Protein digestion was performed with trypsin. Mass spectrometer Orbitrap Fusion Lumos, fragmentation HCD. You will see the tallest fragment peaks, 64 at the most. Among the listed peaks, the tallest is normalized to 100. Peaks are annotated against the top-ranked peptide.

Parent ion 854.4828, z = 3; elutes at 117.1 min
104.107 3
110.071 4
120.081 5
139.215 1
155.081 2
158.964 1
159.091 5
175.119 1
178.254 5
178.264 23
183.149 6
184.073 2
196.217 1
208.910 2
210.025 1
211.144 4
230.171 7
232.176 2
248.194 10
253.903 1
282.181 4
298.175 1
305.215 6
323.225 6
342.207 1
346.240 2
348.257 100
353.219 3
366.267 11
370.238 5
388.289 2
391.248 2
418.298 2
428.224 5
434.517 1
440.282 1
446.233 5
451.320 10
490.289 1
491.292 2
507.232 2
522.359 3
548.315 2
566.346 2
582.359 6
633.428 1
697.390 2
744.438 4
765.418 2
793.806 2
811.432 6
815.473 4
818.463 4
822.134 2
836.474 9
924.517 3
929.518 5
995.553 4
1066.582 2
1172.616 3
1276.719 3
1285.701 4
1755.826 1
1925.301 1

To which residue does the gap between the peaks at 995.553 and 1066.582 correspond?
The gap amounts to 71.029; the matching residue is alanine (A) at residue mass 71.037.

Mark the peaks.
{"451.320": "y1", "811.432": "y4", "305.215": "whole tag", "582.359": "y2", "929.518": "b6", "159.091": "immonium W", "815.473": "b5", "1285.701": "b9", "744.438": "b4", "995.553": "y6", "1172.616": "b8", "1276.719": "y9", "924.517": "y5", "1066.582": "y7", "697.390": "y3", "491.292": "b1", "548.315": "b2"}

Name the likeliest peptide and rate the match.
  [+304.2071]-WGPVANWGLPIAAINDMK[+304.2071]: 0.99